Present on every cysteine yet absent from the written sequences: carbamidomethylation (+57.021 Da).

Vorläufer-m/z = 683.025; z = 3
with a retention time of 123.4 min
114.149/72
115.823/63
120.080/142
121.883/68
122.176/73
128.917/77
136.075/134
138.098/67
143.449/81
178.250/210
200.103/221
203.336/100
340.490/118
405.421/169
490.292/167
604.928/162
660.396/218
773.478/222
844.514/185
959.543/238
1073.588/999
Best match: AQMTMVQAINDALK(ac)TELK (uncertain, 40%); else something unlisted (uncertain, 60%)
Peaks accounted for:
y4	490.292
y5	660.396
y6	773.478
y7	844.514
y8	959.543
y9	1073.588
b2	200.103

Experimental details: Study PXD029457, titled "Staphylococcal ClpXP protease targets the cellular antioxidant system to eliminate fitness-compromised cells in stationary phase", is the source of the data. Organism(s): Staphylococcus aureus. Protease: trypsin. Source instrument: Orbitrap Fusion Lumos.